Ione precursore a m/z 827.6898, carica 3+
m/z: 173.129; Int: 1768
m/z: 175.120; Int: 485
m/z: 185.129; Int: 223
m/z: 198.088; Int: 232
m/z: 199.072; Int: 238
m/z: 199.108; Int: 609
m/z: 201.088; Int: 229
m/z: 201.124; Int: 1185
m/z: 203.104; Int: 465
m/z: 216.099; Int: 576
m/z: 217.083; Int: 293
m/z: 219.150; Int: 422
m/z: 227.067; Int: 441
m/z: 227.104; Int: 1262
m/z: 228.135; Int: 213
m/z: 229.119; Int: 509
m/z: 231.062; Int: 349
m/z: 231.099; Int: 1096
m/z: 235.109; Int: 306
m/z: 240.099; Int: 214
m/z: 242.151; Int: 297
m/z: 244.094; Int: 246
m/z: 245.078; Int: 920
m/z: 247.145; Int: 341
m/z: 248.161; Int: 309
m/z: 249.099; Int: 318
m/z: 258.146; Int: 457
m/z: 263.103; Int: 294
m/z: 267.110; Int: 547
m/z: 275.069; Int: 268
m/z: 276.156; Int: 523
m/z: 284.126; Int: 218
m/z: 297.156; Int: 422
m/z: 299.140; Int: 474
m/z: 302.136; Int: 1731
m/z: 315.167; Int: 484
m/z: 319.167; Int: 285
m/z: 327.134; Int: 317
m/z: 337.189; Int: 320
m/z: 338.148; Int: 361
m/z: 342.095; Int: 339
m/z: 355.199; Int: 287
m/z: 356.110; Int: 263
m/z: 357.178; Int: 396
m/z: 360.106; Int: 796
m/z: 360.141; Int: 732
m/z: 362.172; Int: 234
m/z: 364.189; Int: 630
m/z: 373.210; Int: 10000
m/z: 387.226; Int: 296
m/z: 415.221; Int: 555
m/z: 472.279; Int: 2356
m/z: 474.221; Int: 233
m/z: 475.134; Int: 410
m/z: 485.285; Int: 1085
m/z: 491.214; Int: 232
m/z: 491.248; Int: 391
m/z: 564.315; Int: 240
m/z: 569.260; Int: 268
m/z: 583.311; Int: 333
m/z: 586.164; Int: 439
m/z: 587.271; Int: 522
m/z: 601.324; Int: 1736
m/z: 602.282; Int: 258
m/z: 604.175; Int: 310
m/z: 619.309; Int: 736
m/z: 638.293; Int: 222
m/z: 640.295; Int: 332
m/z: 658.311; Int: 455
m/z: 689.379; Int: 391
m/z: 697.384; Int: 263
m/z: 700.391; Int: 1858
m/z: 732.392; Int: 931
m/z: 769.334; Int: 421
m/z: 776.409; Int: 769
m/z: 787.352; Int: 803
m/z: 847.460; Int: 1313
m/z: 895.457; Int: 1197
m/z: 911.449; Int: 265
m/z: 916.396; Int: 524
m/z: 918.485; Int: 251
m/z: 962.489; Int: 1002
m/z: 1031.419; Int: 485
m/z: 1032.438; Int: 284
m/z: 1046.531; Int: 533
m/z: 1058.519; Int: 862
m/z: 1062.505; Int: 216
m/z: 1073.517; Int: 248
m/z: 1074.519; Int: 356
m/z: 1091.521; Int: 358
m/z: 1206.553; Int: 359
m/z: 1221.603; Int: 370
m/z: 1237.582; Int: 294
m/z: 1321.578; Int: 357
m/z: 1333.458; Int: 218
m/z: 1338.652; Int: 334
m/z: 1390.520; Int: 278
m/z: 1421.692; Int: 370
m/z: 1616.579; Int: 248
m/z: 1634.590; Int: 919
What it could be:
#1 TEALGDAEEDEDDEDFVEVPEK: 99%
Modified residues: none
Chemical formula: C103H153N23O48
Calculated monoisotopic mass: 2480.0238 Da
Precursor mass error: +9.6 ppm
Bonds covered: 18 of 21
Source protein: UV-stimulated scaffold protein A (UVSSA, Q2YD98)
Residues: 393-414
Organism: Homo sapiens
Interpreted peaks: internal AL 185.129; internal PE-CO 199.108; internal EA 201.088; internal VE-CO 201.124; a2 203.104; internal ED-CO 217.083; internal FV-CO 219.150; internal ED-H2O 227.067; internal PE 227.104; internal VE 229.119; internal DD 231.062; b2 231.099; internal DF-CO 235.109; internal ALG 242.151; internal GDA 244.094; internal ED 245.078; internal FV 247.145; y2-H2O 258.146; internal DF 263.103; y2 276.156; b3-H2O 284.126; b3 302.136; internal DED-H2O 342.095; y3-H2O 355.199; internal ALGD 357.178; internal DED 360.106; internal DFV 362.172; y3 373.210; a4 387.226; b4 415.221; y4 472.279; internal DEDD 475.134; internal EDFV 491.214; b6-H2O 569.260; y5-H2O 583.311; b6 587.271; y5 601.324; b7-H2O 640.295; b7 658.311; y6 700.391; b8-H2O 769.334; b8 787.352; y7 847.460; b9 916.396; y8 962.489; b10 1031.419; y9-H2O 1073.517; y9 1091.521; y10 1206.553; y11 1321.578; b13 1390.520; b15-H2O 1616.579; b15 1634.590

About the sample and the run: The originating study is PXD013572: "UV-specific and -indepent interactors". Origin (species): Homo sapiens. Sample conditions: strain: U2OS Flp-In/T-REx; material: cells, chromatin-enriched fraction; treatment: UV-C irradiation; dose: 20 J/m2; time: 1 h after UV; medium: DMEM with 10% fetal bovine serum. Enzyme: trypsin. These are HCD spectra acquired on Q Exactive.